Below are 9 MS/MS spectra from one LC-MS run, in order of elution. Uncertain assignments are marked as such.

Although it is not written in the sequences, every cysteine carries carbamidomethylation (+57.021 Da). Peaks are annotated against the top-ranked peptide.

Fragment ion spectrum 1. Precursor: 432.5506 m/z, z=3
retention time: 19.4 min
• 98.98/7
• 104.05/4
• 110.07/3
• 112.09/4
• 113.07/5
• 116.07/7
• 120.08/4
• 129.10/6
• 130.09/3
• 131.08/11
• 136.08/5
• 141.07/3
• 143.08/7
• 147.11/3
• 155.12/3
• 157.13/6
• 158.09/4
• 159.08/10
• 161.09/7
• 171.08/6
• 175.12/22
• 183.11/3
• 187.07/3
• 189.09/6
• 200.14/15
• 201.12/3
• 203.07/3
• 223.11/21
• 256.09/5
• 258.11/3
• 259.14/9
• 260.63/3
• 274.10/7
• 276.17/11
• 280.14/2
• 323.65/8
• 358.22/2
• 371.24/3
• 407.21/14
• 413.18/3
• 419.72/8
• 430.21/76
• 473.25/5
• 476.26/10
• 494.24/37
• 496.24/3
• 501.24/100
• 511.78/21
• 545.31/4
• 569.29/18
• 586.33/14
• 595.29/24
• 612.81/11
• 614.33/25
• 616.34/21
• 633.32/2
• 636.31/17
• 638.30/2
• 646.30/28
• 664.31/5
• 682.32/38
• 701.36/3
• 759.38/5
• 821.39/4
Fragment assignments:
104.05 imm M
112.09 imm R-NH3
131.08 int(AS-CO)
141.07 int(AS-H2O)
158.09 b3++
159.08 int(AS)
161.09 int(ST-CO)
171.08 int(ST-H2O)
175.12 y1
183.11 int(LS-H2O)
187.07 int(DA)
189.09 int(ST)
201.12 int(LS)
203.07 int(SD)
256.09 int(ASD-H2O)
259.14 y2-NH3
274.10 int(ASD)
276.17 y2
407.21 y3
413.18 b4-NH3
430.21 b4
473.25 a5
494.24 y4
501.24 b5
586.33 a6
595.29 y5
614.33 b6
664.31 y6-H2O
682.32 y6
701.36 b7
Assignment: RASDALSTSMTR (almost certain)
PTMs: none
Share of listed intensity explained: 63%

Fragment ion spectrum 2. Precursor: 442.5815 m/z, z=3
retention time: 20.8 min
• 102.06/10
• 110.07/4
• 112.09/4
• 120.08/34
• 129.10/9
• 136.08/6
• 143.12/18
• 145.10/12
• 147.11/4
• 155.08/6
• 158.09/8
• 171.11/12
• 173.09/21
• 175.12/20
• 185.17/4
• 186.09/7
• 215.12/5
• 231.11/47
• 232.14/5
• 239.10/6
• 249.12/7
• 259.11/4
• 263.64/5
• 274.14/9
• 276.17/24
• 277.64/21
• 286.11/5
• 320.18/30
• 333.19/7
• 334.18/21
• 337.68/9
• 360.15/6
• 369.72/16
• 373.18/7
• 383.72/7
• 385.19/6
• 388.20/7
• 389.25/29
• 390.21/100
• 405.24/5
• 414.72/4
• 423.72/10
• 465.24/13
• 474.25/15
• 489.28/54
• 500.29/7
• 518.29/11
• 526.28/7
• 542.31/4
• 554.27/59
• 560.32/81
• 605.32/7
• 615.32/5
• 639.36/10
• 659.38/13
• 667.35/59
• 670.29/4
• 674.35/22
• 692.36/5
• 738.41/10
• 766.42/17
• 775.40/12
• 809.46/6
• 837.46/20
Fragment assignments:
102.06 imm E
112.09 imm R-NH3
143.12 int(VA-CO)
158.09 y1-NH3
171.11 int(VA)
175.12 y1
215.12 y2-NH3
232.14 y2
277.64 b5++
320.18 y10+++
333.19 y3
334.18 b6++
373.18 y4-NH3
383.72 b7++
390.21 y4
489.28 y5
526.28 a5
542.31 y6-H2O
554.27 b5
560.32 y6
639.36 a6
659.38 y7
667.35 b6
766.42 b7
809.46 a8
837.46 b8
Assignment: PNRGEIVAVGTGR (almost certain)
PTMs: none
Share of listed intensity explained: 59%

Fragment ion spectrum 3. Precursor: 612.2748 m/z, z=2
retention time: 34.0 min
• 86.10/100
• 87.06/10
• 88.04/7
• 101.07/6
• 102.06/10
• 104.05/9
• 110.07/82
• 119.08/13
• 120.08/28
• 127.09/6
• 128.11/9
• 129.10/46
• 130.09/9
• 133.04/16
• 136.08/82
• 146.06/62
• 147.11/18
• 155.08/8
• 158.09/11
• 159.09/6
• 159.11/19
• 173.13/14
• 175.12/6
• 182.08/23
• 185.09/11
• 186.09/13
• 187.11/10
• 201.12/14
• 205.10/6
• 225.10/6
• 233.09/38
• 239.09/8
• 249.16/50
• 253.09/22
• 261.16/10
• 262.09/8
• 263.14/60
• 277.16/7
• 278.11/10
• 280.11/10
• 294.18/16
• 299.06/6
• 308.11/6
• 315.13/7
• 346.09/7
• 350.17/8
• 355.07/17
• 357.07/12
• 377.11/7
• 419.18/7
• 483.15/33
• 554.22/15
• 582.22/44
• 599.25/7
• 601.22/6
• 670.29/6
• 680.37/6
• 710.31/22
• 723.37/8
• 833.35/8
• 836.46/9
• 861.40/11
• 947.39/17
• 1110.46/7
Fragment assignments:
86.10 imm L/I
87.06 imm N
88.04 imm D
120.08 imm F
129.10 y1-H2O
130.09 y1-NH3
133.04 imm C(cam)
136.08 imm Y
147.11 y1
249.16 a2
277.16 b2
294.18 y2
377.11 int(CTD)
670.29 y5
833.35 y6
947.39 y7
1110.46 y8
Assignment: IYNYCTDFK (highly likely)
PTMs: only the fixed ones
Share of listed intensity explained: 37%

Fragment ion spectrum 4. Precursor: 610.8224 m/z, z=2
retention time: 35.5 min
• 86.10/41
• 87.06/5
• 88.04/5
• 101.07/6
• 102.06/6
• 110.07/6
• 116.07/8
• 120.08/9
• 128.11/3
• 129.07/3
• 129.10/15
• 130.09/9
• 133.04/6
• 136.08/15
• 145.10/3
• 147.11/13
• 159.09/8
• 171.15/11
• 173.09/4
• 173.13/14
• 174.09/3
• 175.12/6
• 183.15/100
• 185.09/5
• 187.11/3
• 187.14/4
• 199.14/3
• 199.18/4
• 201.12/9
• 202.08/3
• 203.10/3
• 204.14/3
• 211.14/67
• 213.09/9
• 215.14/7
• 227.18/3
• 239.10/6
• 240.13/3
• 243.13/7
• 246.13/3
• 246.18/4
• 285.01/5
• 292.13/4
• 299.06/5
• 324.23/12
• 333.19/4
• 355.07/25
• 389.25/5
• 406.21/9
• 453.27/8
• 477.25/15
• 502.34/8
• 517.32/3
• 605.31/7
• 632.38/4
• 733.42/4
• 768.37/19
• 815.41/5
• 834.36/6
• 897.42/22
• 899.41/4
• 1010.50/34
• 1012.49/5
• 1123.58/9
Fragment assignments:
86.10 imm L/I
101.07 imm Q
102.06 imm E
129.10 y1-H2O
130.09 y1-NH3
133.04 imm C(cam)
136.08 imm Y
147.11 y1
183.15 a2
199.18 int(LL-CO)
211.14 b2
215.14 int(LE-CO)
227.18 int(LL)
243.13 int(LE)
246.18 y2
292.13 int(YQ)
324.23 b3
406.21 y3
453.27 b4
477.25 y4
605.31 y5
768.37 y6
897.42 y7
1010.50 y8
1123.58 y9
Assignment: PLLEYQACVK (almost certain)
PTMs: only the fixed ones
Share of listed intensity explained: 66%

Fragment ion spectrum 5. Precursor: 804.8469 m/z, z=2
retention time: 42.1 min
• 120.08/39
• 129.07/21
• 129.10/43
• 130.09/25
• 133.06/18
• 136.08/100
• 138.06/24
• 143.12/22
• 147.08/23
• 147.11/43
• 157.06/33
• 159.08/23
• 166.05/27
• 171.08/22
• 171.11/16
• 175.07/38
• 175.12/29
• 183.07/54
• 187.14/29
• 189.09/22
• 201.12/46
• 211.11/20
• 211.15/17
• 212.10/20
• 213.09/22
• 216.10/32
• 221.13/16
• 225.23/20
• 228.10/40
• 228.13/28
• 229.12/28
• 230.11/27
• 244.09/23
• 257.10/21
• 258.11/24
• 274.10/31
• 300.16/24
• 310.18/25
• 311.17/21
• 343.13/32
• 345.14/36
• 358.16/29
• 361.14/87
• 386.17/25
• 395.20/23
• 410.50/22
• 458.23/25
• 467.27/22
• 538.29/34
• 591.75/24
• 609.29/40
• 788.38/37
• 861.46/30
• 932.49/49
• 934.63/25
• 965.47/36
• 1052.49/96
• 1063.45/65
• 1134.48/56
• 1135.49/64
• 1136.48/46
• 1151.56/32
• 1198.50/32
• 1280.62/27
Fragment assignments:
129.10 y1-H2O
130.09 y1-NH3
136.08 imm Y
147.08 a2
147.11 y1
157.06 b2-H2O
175.07 b2
228.10 b3-H2O
274.10 int(SAD)
300.16 int(ADL)
310.18 y2
343.13 b4-H2O
361.14 b4
538.29 y4
788.38 y6
1063.45 y8
1134.48 y9
1135.49 y9 13C
Assignment: SSADLACDSYDLYK at M+1 (almost certain)
PTMs: only the fixed ones
Share of listed intensity explained: 38%

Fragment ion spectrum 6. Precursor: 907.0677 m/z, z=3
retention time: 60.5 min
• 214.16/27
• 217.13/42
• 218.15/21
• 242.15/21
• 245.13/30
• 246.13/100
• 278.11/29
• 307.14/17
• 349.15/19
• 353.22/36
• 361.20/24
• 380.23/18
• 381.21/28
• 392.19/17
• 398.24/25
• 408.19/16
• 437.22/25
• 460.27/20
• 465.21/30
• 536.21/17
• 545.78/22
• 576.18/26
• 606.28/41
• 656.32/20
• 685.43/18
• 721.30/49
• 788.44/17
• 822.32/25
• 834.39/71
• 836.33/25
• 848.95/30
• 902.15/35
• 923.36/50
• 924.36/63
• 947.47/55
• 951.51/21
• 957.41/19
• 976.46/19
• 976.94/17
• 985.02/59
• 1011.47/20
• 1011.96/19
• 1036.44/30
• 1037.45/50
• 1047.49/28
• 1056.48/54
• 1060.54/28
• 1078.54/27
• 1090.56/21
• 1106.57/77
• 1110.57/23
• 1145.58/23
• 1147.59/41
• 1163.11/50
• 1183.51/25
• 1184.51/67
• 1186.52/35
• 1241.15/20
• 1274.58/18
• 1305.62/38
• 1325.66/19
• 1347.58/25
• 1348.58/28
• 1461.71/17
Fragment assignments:
349.15 b3
361.20 y2
460.27 y3
788.44 y6
951.51 y7
1011.96 y17++
1047.49 y18++
1145.58 y9
1305.62 y10
1461.71 y12
Assignment: ANYNYAANTCN(deam)GVCGHYTQVVWR (more likely than not); alternatively ANYNYAAN(deam)TCNGVCGHYTQVVWR (less likely); alternatively ANYNYAANTCNGVCGHYTQVVWR at M+1 (less likely)

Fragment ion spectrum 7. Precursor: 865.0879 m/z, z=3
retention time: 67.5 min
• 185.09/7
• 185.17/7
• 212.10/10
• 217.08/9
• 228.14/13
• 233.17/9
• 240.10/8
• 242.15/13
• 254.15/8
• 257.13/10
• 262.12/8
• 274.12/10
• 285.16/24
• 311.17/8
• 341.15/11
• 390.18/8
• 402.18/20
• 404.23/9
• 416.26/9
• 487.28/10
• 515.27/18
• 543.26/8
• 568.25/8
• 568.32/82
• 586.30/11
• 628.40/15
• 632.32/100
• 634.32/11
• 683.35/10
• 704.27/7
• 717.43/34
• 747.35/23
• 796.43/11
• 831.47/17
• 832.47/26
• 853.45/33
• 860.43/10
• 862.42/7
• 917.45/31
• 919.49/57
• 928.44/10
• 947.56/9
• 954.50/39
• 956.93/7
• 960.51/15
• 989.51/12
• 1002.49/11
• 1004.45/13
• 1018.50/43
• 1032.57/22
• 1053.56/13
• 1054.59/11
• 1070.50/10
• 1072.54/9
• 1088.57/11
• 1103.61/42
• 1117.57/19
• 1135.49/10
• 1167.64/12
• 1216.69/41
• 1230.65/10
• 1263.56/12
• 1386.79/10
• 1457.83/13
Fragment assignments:
285.16 b3
311.17 int(PNV)
390.18 int(NFGA)
543.26 b6-NH3
568.32 y5-CH4SO
632.32 y5
683.35 y6-CH4SO
747.35 y6
796.43 y7-CH4SO
853.45 y8-CH4SO
860.43 y7
917.45 y8
954.50 y9-CH4SO
1004.45 b10
1018.50 y9
1117.57 y10
1135.49 b11
1230.65 y11
1263.56 b12
Assignment: AVNFGANSENMQVLVTGLDPNVM(ox)R at M+1 (highly likely)
PTMs: oxidation on M23
Share of listed intensity explained: 44%

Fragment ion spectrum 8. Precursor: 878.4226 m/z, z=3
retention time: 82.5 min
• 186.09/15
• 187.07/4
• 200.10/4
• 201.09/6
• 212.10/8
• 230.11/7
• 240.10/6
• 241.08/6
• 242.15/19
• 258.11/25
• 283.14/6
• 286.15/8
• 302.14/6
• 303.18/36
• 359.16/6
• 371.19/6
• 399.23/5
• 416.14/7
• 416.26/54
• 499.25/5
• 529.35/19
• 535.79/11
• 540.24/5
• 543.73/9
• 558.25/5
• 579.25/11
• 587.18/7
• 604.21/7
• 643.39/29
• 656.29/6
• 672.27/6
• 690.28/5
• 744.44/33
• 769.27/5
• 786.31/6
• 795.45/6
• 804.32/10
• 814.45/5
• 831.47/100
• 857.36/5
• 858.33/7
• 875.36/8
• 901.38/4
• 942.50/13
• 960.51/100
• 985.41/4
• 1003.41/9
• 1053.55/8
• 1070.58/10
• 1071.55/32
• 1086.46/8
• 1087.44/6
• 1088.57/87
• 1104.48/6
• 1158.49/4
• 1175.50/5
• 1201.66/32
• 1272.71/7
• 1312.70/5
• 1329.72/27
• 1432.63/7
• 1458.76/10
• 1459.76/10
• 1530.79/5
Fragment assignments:
186.09 b2
187.07 int(AN(deam))
200.10 int(AQ)
201.09 int(AE)
212.10 int(QT-H2O)
230.11 int(QT)
240.10 int(QE-H2O)
242.15 int(LQ)
258.11 int(QE)
286.15 y2-NH3
302.14 int(TAE)
303.18 y2
359.16 int(TAEG)
371.19 int(LQE)
399.23 y3-NH3
416.14 b4
416.26 y3
529.35 y4
535.79 y9-H2O++
587.18 b6-NH3
604.21 b6
643.39 y5
744.44 y6
786.31 b8-H2O
804.32 b8
814.45 y7-NH3
831.47 y7
857.36 b9-H2O
858.33 b9-NH3
875.36 b9
942.50 y8-H2O
960.51 y8
985.41 b10-H2O
1003.41 b10
1071.55 y9-NH3
1086.46 b11-H2O
1087.44 b11-NH3
1088.57 y9
1104.48 b11
1158.49 b12-NH3
1175.50 b12
1201.66 y10
1272.71 y11
1312.70 y12-NH3
1329.72 y12
1458.76 y13
1459.76 y13 13C
Assignment: NAN(deam)DGMSLAQTAEGALQESTNILQR (more likely than not); alternatively N(deam)ANDGMSLAQTAEGALQESTNILQR (less likely)

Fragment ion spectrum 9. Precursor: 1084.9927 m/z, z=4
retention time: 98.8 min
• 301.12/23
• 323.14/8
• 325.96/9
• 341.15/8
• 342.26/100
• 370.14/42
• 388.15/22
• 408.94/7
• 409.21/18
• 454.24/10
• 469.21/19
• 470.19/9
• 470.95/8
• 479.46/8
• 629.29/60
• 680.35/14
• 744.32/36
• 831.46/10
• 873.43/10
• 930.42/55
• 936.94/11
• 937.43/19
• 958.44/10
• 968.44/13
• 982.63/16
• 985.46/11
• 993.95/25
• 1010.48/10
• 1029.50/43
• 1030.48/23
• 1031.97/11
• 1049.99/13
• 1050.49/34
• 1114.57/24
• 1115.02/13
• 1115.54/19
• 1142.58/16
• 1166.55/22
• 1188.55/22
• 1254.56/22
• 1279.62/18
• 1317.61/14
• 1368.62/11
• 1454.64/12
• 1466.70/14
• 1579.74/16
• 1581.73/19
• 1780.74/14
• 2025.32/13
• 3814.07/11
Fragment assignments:
301.12 b3
370.14 b4-H2O
388.15 b4
409.21 y3
469.21 b5-H2O
470.19 b5-NH3
629.29 y5
744.32 y6
930.42 y8
993.95 y17++
1029.50 y9
1050.49 y18++
1115.02 y19++
1142.58 y10
1166.55 b12
1188.55 y20++
1279.62 y11
1368.62 y23++
1454.64 b16
Assignment: DGQSVEGSIHGVSGSGFTQMFEIDYQN(deam)GEHIVSVDGYFDK (about even); alternatively DGQSVEGSIHGVSGSGFTQMFEIDYQ(deam)NGEHIVSVDGYFDK (less likely)

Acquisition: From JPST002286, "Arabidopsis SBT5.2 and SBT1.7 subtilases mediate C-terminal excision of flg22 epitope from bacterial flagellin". The study sought Arabidopsis apoplastic proteases that cleave bacterial flagellin at the C-terminus of the flg22 epitope. Proteins secreted into submerged culture medium were separated by native two-dimensional electrophoresis, active gel pieces were found with a fluorescence-quenching substrate and identified by in-gel digestion proteomics. Flagellin digests made with medium from wild-type and subtilase mutant plants were compared, and the leaf apoplast proteome was compared with the submerged culture medium proteome. Experimental condition: organism: Arabidopsis thaliana; strain: Columbia; material: submerged culture medium; genotype: wild type; medium: B5 liquid medium with 1% sucrose; extract: Lys-C/trypsin digest. Peptides were produced with trypsin as the protease. Instrument = Q Exactive; fragmentation = HCD.